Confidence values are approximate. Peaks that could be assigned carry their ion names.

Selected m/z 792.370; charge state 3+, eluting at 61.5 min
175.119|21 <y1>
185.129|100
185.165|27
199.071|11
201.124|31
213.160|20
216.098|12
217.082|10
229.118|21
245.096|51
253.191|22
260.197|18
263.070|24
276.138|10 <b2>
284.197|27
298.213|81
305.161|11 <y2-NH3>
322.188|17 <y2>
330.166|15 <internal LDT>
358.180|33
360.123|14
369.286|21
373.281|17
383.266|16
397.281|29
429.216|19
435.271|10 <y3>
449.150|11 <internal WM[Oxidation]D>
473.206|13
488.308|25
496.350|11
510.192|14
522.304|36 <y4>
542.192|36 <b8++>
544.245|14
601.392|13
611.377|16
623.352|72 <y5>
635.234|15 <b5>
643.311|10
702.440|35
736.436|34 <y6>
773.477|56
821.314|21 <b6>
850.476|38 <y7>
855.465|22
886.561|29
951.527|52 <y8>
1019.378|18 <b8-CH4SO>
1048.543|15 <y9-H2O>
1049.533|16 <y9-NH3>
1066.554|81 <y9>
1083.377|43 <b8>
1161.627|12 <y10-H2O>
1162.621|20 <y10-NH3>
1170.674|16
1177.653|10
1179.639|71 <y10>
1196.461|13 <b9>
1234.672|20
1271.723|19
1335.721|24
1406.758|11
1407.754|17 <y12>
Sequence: M[Oxidation]KDDEWM[Oxidation]DILDTNLTSIFR
Conf.: 0.99
PTMs: oxidation on M1 and oxidation on M7
Molecular formula: C102H159N25O36S2
Calculated monoisotopic mass: 2374.0821 Da
Bonds covered: 15 of 18
From protein: 3-oxoacyl-[acyl-carrier-protein] reductase (fabG, B6EJ00)
Residues: 99-117
Precursor neutral mass: 2374.088 Da
Apparently also in the isolation window: IALVVDPM[Oxidation]LATGGSM[Oxidation]IATLDLLK [z=3] - b2 185.129, y2 260.197, b3 298.213, y3 373.281, b4 397.281, y4 488.308, b5 496.350, y5 601.392, b6 611.377, y6 702.440, y7 773.477, b8 855.465, y8 886.561, y11 1177.653, y12 1234.672, y13 1335.721, y14 1406.758

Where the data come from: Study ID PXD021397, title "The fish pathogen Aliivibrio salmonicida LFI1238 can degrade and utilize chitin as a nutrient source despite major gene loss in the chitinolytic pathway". The sample comes from Aliivibrio salmonicida LFI1238. Cultures in minimal medium with 1% beta-chitin harvested at mid-exponential phase; supernatant, pellet and chitin-bound fractions; BugBuster lysis, TCA precipitation, short SDS-gel cleanup, in-gel trypsin digestion, C18 ZipTip; label-free LC-MS/MS on Q Exactive. Recorded for this sample: strain: LFI1238; medium: minimal medium with 1% beta-chitin as sole carbon source; time: mid-exponential phase. Cleaved with trypsin. The fragmentation method was HCD, and the measurements were made on Q Exactive.